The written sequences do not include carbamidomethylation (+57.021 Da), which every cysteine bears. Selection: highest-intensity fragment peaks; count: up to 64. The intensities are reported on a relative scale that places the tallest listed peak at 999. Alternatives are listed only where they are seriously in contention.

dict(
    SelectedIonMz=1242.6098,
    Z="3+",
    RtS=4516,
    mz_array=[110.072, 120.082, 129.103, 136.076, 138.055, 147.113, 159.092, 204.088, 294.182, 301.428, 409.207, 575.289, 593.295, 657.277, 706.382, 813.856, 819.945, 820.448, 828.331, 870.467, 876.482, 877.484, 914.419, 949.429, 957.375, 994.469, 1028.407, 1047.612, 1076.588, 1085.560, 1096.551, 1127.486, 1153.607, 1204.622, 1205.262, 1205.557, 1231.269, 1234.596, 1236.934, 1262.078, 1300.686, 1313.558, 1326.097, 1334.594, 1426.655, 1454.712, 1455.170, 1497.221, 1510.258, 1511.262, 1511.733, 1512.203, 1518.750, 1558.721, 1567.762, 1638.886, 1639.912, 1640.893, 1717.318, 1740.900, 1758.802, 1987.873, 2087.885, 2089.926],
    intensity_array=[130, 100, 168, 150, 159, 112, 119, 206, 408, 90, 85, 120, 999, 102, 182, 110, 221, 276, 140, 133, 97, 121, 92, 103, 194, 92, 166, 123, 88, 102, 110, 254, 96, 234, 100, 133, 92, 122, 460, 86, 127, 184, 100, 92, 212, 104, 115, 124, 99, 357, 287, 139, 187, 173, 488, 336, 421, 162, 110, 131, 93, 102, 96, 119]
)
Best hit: DGANEGFHEAVGEIMSLSAATPSHLQSLGLLPSDFK - 90%
Mods: none | Theoretical neutral mass: 3724.8043 Da | Share of listed intensity explained: 46% | Cleavages seen: 14 of 35 | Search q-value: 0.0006 | Taxon: Danio rerio | Residues the ladder does not order: D1-H8, G12-E13, I14-A20, P22-Q26, S27-L28, G29-L30, P32-S33
Fragment annotation:
| m/z | ion |
|---|---|
| 147.11 | y1 |
| 294.18 | y2 |
| 409.21 | y3 |
| 593.30 | y5 |
| 706.38 | y6 |
| 876.48 | y8 |
| 1076.59 | y10 |
| 1638.89 | y15 |
| 819.95 | y15++ |
| 870.47 | y16++ |
| 828.33 | b8 |
| 957.38 | b9 |
| 1028.41 | b10 |
| 1127.49 | b11 |
| 1313.56 | b13 |
| 657.28 | b13++ |
| 129.10 | y1-H2O |
| 575.29 | y5-H2O |
| 813.86 | b16-H2O++ |
| 949.43 | b19-H2O++ |
| 1236.93 | p-NH3+++ |
| 110.07 | imm. H |
| 120.08 | imm. F |
| 820.45 | y15++ M+1 |

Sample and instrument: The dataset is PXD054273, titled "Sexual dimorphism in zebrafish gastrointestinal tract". The sample material stems from Danio rerio. Experimental condition: material: gastrointestinal tract. Cleavage enzyme: trypsin. Recorded with HCD fragmentation (instrument: Q Exactive HF).